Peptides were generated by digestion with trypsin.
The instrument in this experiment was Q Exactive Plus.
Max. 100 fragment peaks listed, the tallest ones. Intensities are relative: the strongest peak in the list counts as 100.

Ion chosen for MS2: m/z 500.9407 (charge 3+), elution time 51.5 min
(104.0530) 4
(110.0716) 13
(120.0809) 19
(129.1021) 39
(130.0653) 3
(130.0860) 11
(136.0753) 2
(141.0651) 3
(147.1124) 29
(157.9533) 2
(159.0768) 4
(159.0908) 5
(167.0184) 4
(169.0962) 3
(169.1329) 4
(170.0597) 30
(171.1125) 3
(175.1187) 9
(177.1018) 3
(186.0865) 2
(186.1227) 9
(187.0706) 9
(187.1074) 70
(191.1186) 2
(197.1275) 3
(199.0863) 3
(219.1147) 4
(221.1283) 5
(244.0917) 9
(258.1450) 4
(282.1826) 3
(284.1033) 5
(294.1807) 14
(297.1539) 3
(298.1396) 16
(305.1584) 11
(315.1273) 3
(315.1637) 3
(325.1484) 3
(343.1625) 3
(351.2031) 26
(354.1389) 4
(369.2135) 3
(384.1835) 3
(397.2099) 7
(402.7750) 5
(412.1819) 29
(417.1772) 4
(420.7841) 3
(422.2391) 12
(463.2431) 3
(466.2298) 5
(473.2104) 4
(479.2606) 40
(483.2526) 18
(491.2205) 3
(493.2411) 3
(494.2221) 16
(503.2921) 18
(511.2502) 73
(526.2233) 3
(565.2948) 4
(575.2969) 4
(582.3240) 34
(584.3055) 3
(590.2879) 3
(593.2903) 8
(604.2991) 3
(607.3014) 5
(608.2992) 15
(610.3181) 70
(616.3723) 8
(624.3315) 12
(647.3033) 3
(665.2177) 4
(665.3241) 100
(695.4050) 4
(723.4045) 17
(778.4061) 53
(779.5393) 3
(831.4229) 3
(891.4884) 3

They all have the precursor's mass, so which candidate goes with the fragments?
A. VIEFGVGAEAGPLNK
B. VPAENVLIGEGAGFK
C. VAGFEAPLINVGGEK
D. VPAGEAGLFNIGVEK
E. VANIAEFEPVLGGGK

(B)

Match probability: 99%
Fragment annotation: 665.3241 y7; 511.2502 b5; 610.3181 b6; 778.4061 y8; 479.2606 y5; 129.1021 y1-18; 582.3240 a6; 147.1124 y1; 412.1819 PAEN internal; 351.2031 y3; 120.0809 imm. F; 483.2526 a5; 723.4045 b7; 298.1396 PAE internal; 494.2221 b5-17; 608.2992 y6; 294.1807 y2; 422.2391 y4; 624.3315 PAENVL internal; 130.0860 y1-17; 244.0917 EN internal; 187.0706 GE internal; 593.2903 b6-17; 397.2099 b4; 169.1329 a2; 695.4050 a7; 159.0768 GE-28 internal; 493.2411 b5-18; 590.2879 y6-18; 315.1273 AEN internal; 891.4884 y9; 325.1484 ENV-18 internal; 169.0962 PA internal; 171.1125 IG internal; 343.1625 ENV internal; 369.2135 a4; 197.1275 b2; 186.0865 GAG internal